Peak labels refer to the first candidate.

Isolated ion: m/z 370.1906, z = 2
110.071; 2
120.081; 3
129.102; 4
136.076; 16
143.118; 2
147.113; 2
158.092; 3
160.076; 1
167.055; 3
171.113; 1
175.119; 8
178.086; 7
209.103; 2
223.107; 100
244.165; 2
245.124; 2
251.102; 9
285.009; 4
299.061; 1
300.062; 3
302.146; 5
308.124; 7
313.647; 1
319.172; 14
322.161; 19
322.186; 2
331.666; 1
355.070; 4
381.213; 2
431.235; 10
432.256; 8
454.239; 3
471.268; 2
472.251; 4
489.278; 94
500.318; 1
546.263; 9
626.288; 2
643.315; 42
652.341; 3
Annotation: 175.119 (y1 +R); 319.172 (y3 +GS); 432.256 (y4 +L); 489.278 (y5 +G); 652.341 (y6 +Y); 251.102 (b2 +SY); 308.124 (b3 +G); 158.092 (y1-NH3); 245.124 (y2-NH3); 302.146 (y3-NH3); 471.268 (y5-H2O); 472.251 (y5-NH3); 223.107 (a2); 143.118 (GL-CO internal); 171.113 (GL internal); 136.076 (imm Y)
Proposed peptide: SYGLGSR (0.99)
Calculated mass: 738.3661 Da | Mass error: +0.8 ppm | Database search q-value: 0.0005 | Taxon: Phaffia rhodozyma

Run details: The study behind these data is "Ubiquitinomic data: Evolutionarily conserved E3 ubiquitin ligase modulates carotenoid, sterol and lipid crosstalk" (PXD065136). organism=Phaffia rhodozyma. The sample: strain: CBS 6938; material: cells; time: 12 h culture; extract: K-ε-GG ubiquitin remnant peptide enrichment. Digestion of the proteins employed trypsin. Mass spectrometer Q Exactive HF-X, fragmentation HCD.